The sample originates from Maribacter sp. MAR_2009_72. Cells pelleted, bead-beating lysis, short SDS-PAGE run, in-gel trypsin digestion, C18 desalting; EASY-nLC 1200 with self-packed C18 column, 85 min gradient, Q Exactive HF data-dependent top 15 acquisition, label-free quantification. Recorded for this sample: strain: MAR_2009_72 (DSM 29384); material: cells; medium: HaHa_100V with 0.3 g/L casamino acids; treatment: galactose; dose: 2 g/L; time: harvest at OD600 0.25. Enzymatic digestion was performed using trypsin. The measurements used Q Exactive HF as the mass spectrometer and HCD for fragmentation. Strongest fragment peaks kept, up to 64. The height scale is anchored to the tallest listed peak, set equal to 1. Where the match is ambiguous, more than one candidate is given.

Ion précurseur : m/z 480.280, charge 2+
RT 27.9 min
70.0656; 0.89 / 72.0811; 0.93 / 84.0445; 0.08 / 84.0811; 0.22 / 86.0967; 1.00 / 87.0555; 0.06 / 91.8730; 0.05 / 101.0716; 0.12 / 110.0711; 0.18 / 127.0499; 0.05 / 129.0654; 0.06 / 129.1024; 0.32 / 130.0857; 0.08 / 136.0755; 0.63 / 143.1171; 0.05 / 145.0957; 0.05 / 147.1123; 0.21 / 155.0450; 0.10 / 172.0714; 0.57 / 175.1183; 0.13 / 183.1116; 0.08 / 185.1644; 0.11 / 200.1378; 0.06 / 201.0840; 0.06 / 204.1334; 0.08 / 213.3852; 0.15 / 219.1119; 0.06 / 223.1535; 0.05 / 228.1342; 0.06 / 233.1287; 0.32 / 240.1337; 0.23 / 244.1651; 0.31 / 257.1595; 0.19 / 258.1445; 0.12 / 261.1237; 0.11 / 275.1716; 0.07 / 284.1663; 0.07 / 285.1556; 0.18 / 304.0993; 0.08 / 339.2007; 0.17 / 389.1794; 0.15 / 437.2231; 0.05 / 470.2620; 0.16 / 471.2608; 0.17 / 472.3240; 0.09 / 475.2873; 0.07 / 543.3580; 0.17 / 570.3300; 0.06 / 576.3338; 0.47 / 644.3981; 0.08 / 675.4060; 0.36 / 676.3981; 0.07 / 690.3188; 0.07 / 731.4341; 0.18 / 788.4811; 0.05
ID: GNIVTSIQK (99%)
Mods: none | Elemental formula: C41H74N12O14 | Theoretical neutral mass: 958.5447 Da | Explained intensity: 50% | Neutral mass: 958.545 Da | Stretches of unproven order: G1-N2, S6-I7
Fragment annotation:
86.0967 imm(L/I)
72.0811 imm(V)
172.0714 b2+
576.3338 y5+
675.4060 y6+
129.1024 y1-H2O+
84.0811 imm(K-NH3)
147.1123 y1+
257.1595 a3+
285.1556 b3+
101.0716 imm(Q)
258.1445 y2-NH3+
155.0450 b2-NH3+
84.0445 imm(Q-NH3)
130.0857 y1-NH3+
275.1716 y2+
475.2873 y4+
87.0555 imm(N)
228.1342 NI internal
200.1378 NI-CO internal
788.4811 y7+